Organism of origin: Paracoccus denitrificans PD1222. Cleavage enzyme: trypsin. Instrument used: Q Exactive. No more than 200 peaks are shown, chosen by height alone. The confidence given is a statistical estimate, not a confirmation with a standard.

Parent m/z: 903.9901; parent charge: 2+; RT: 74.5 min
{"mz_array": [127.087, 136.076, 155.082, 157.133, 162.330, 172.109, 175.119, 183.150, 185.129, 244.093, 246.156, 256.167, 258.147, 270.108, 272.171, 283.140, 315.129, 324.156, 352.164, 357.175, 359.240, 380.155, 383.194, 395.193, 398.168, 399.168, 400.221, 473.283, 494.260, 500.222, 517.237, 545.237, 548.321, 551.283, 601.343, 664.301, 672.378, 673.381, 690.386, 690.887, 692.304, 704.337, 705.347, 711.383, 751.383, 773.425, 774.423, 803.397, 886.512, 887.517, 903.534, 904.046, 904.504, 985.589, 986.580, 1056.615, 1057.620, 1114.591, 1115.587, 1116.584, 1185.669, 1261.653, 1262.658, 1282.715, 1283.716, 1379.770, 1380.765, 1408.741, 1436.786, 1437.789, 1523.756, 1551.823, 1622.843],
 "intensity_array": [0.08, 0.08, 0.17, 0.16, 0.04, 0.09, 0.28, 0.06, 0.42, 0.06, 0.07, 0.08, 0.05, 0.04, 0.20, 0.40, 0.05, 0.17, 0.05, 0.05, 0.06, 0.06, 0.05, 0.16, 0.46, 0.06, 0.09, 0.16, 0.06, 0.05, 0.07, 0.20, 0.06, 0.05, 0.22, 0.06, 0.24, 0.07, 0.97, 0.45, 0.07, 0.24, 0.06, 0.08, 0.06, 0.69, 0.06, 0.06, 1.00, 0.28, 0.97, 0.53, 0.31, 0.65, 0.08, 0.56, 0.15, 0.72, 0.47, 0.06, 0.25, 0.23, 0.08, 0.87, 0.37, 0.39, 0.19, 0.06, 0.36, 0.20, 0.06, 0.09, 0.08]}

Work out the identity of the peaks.
175.12 -> y1 +R, 246.16 -> y2 +A, 359.24 -> y3 +L, 473.28 -> y4 +N, 601.34 -> y5 +Q, 672.38 -> y6 +A, 773.43 -> y7 +T, 886.51 -> y8 +L, 985.59 -> y9 +V, 1056.62 -> y10 +A, 1185.67 -> y11 +E, 1282.72 -> y12 +P, 1379.77 -> y13 +P, 690.39 -> y13^2+, 1436.79 -> y14 +G, 1551.82 -> y15 +D, 1622.84 -> y16 +A, 185.13 -> b2 +IA, 256.17 -> b3 +A, 157.13 -> a2, 127.09 -> int. GP-CO, 155.08 -> int. GP, 244.09 -> int. ADG, 270.11 -> int. DGP, 315.13 -> int. AADG, 324.16 -> int. PPE, 395.19 -> int. PPEA, 494.26 -> int. PPEAV, 673.38 -> y6 isotope, 690.89 -> y13^2+ isotope, 774.42 -> y7 isotope, 887.52 -> y8 isotope, 1057.62 -> y10 isotope, 1283.72 -> y12 isotope, 1380.77 -> y13 isotope, 1437.79 -> y14 isotope

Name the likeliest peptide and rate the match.
#1 IAADGPPEAVLTAQNLAR (99%)

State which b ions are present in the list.
b2 and b3.